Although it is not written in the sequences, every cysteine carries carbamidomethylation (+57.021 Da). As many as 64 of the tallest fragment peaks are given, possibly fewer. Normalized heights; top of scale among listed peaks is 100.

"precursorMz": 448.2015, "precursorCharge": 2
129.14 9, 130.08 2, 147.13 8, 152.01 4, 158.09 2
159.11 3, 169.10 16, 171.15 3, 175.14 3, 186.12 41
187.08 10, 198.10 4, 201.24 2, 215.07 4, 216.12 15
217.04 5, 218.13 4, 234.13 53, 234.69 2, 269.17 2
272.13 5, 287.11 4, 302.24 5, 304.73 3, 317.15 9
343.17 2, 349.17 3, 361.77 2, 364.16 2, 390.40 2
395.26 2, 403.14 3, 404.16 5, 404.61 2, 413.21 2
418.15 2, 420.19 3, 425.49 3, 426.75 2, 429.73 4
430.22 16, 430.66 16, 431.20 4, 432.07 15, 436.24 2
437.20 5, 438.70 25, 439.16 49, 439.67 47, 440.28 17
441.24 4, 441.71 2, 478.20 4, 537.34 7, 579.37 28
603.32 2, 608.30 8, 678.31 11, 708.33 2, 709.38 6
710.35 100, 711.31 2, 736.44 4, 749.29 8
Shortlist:
1. GQMTEMAK (0.99)
Modifications: none
Formula: C35H62N10O13S2
Calculated monoisotopic mass: 894.3939 Da
Bond coverage: 6 of 7
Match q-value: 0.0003
Source protein: EF-hand domain-containing protein (AB1Y20_006046, A0AB34J3R9)
Protein's organism: Prymnesium parvum
Stretches of unproven order: G1-Q2
Peak labels: 147.13 = y1, 218.13 = y2, 349.17 = y3, 478.20 = y4, 579.37 = y5, 710.35 = y6, 186.12 = b2, 317.15 = b3, 418.15 = b4, 678.31 = b6, 749.29 = b7, 129.14 = y1-H2O, 169.10 = b2-NH3, 158.09 = a2, 439.16 = precursor-H2O 2+, 711.31 = y6 iso1

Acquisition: The sample was prepared from Prymnesium parvum. Conditions of this sample: strain: 12B1; material: lyophilized cell pellet; extract: tryptic peptides (urea/SDS lysate). Digestion enzyme: trypsin. The mass spectrometer used was Orbitrap Fusion, with CID as the fragmentation method. Expect fragment mass errors of up to 0.5 m/z.